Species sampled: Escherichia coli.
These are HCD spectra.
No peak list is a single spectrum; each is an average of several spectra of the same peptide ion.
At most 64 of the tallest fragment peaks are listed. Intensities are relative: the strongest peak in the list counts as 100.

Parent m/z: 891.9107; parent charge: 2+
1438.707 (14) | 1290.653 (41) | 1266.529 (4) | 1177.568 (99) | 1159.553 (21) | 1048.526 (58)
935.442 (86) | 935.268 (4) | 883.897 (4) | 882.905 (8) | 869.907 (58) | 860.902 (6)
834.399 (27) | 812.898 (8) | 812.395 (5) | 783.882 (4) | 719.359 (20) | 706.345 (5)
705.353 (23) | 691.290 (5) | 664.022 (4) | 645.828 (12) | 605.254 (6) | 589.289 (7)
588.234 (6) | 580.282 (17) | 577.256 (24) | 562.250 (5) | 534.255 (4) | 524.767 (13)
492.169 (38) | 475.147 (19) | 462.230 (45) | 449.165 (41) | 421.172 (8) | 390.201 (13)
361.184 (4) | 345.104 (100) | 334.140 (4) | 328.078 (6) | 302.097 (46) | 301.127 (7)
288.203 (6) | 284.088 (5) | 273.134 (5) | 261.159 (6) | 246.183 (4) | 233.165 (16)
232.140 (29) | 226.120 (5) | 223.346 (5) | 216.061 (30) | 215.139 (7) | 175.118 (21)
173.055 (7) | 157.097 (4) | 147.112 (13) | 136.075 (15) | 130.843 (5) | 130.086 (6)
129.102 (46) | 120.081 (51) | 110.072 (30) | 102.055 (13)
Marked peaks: 175.118 y1, 232.140 y2, 361.184 y3, 462.230 y4, 577.256 y5, 705.353 y6, 834.399 y7, 935.442 y8, 1048.526 y9, 524.767 y9 2+, 1177.568 y10, 589.289 y10 2+, 1290.653 y11, 645.828 y11 2+, 1159.553 y10-H2O, 580.282 y10-H2O 2+, 284.088 b3-NH3, 882.905 p-H2O 2+, 215.139 internal IT, 102.055 E immonium, 120.081 F immonium, 706.345 y6 M+1
Possible sequences:
#1 NGEF[Nitro]IEITEKDTEGR [99%]
Chemical formula: C73H115N21O31
Monoisotopic mass: 1781.8068 Da
Intensity explained: 49%
Cleavages seen: 11 of 14
Stretches of unproven order: N1-F4